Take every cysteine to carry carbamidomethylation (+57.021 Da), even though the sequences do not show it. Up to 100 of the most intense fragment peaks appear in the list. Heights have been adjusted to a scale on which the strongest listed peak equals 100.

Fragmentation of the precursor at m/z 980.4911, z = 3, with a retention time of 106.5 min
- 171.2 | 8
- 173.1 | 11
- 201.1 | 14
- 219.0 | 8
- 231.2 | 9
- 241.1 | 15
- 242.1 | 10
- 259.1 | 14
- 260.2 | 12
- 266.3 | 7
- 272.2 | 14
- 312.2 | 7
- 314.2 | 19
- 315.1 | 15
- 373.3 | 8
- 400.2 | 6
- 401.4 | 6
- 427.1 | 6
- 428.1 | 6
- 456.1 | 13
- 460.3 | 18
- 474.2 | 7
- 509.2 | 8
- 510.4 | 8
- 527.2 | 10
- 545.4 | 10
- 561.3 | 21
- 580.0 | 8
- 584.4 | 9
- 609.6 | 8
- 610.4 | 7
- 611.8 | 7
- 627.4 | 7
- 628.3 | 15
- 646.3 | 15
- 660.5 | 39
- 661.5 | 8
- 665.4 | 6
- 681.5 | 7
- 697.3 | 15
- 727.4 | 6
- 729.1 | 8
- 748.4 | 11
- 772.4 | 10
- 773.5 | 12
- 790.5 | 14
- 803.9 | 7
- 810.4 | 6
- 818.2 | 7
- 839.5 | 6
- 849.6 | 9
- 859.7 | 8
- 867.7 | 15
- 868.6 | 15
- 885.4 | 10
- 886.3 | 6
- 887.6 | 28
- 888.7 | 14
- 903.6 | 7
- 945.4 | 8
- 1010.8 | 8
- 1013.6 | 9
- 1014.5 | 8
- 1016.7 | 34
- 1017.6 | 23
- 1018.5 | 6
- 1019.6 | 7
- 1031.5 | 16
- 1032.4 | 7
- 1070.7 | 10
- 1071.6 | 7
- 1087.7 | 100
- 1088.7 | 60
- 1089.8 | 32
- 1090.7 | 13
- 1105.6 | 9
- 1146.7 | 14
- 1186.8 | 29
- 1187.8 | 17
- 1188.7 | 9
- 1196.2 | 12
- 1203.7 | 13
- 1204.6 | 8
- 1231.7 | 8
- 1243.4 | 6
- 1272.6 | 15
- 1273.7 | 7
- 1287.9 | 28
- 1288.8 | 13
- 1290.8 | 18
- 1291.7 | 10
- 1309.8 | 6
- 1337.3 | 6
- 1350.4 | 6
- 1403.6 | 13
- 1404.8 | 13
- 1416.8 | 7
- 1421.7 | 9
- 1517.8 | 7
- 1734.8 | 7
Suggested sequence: LGTSDATGSLQGDSMTETVAENIVTSILK at M+1, probability 0.90
Modifications: none | Elemental formula: C122H208N32O49S | Theoretical neutral mass: 2937.4489 Da | Backbone bonds with an ion: 21 of 28 | From protein: Synemin (SYNM, O15061) | Residues: 620-648 | Organism: Homo sapiens | Stretches of unproven order: L1-G2, S4-D5, G8-S9, G12-D13, S14-M15, I27-K29
What each peak is: y3 at 373.3; y4 at 460.3; y5 at 561.3; y6 at 660.5; y7 at 773.5; y8 at 887.6; y9 at 1016.7; y10 at 1087.7; y11 at 1186.8; y12 at 1287.9; y13 at 1416.8; y14 at 1517.8; y16++ at 868.6; b2 at 171.2; b3 at 272.2; b5 at 474.2; b6 at 545.4; b7 at 646.3; b9 at 790.5; b10 at 903.6; b11 at 1031.5; b13 at 1203.7; b15 at 1421.7; y16-H2O++ at 859.7; b6-H2O at 527.2; b7-H2O at 628.3; b9-H2O at 772.4; b10-H2O at 885.4; b11-H2O at 1013.6; b14-H2O at 1272.6; b18-H2O at 1734.8; y25++ or b14 at 1290.8; y6 isotope at 661.5; b10-H2O isotope at 886.3; y8 isotope at 888.7; y9 isotope at 1017.6; b11 isotope at 1032.4; y11 isotope at 1187.8; b13 isotope at 1204.6; y12 isotope at 1288.8

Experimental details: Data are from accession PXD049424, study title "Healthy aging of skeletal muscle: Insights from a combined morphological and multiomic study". Species of origin: Homo sapiens. Cleaved with trypsin. Fragmentation by HCD; spectra measured on Orbitrap Fusion Lumos. Fragments were measured at unit resolution, so match them within 0.5 m/z.